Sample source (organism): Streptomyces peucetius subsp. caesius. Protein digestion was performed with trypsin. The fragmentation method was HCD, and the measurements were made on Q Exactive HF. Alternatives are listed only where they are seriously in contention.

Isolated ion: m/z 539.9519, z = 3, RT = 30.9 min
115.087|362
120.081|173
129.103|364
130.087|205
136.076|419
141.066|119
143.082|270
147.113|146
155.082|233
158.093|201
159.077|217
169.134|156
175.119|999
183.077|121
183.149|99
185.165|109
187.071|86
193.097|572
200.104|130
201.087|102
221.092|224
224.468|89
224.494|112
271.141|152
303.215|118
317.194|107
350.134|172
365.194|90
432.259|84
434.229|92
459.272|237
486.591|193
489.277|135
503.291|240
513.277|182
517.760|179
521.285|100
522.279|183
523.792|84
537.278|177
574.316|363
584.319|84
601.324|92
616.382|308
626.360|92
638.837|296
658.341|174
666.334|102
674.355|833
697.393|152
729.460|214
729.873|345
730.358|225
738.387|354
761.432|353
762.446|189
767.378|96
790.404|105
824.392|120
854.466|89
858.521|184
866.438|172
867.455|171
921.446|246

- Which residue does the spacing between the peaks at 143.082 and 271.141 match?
  The residue matching the gap of 128.059 is glutamine (Q), residue mass 128.059.

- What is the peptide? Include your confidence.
  AAQAETERPSFIAAR [near certain]

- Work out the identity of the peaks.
  175.119 = y1 | 674.355 = y12(2+) | 574.316 = y10(2+) | 115.087 = a2 | 738.387 = y13(2+) | 761.432 = y7 | 729.873 = y13-NH3(2+) | 638.837 = y11(2+) | 143.082 = b2 | 459.272 = y8(2+) | 158.093 = y1-NH3 | 120.081 = immonium F | 271.141 = b3 | 317.194 = y3 | 523.792 = y9(2+)

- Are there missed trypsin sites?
  Missed cleavages: none.

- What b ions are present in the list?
  b2 and b3.

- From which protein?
  Transketolase (tkt, A0ABY6I696), residues 249 to 263.

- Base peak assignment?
  That's y1 at m/z 175.119, in other words the last residue (R), charge 1+.